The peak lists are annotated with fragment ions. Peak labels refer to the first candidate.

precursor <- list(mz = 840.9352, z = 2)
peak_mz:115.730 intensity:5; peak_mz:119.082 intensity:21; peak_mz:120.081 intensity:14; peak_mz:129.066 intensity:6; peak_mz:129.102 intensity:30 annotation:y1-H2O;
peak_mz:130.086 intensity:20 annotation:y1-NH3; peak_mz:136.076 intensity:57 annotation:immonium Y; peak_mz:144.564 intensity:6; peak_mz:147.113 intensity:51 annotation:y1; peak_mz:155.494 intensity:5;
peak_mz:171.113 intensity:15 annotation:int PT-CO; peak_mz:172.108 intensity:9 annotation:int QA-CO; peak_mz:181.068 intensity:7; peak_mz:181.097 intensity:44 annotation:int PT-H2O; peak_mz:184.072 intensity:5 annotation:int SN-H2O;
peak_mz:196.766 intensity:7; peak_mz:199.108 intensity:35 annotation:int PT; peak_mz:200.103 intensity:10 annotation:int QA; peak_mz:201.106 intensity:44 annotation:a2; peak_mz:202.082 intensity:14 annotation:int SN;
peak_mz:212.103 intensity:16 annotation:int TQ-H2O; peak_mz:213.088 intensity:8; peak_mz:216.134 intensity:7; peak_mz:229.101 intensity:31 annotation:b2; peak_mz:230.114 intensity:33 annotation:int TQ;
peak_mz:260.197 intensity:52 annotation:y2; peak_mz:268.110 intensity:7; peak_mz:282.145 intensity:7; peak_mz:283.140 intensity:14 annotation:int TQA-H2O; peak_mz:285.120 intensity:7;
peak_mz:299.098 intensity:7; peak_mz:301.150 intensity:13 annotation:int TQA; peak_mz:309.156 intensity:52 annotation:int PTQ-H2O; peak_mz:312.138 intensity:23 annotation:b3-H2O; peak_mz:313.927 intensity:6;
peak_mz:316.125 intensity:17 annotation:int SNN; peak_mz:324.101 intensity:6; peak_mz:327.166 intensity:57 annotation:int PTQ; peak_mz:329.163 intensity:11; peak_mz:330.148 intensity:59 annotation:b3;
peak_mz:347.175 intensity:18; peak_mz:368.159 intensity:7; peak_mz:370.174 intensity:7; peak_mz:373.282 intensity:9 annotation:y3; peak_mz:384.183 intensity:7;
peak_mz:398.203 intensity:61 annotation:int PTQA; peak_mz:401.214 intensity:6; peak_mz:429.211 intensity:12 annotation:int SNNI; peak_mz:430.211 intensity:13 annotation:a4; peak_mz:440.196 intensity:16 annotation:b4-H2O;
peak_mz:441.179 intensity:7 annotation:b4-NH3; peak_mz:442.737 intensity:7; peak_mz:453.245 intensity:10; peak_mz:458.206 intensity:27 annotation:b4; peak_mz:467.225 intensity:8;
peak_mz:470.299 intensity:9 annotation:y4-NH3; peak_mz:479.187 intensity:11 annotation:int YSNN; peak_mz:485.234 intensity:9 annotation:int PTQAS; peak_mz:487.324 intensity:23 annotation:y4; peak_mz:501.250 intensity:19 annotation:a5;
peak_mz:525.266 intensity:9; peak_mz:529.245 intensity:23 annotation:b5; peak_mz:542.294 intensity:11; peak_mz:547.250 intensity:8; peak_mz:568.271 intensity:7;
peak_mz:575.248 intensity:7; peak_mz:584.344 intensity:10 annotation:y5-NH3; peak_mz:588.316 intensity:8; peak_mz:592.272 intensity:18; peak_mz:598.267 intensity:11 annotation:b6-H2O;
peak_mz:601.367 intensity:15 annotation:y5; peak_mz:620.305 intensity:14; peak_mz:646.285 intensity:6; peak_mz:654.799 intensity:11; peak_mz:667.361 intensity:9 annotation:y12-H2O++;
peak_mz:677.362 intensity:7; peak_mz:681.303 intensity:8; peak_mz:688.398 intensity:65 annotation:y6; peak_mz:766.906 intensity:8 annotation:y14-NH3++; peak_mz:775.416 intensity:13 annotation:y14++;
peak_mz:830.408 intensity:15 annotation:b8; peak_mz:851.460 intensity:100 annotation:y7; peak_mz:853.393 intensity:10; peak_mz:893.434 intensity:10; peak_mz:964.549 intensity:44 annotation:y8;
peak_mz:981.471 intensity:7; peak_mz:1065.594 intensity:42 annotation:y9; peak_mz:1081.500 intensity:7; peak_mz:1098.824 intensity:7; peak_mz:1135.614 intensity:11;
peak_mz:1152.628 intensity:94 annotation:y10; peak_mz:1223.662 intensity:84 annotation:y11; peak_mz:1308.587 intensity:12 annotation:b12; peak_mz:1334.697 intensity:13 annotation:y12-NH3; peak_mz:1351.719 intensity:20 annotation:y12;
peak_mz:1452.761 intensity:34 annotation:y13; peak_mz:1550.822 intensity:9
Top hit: MPTQASTLYSNNILK, very high
Modified residues: none
Precursor error: +0.4 ppm
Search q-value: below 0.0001
Observed mass: 1679.856 Da
Order taken from the database: none

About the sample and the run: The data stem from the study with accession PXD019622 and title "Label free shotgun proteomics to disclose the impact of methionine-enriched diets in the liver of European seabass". Taxon: Dicentrarchus labrax. The enzyme used for digestion was trypsin. MS instrument: Q Exactive.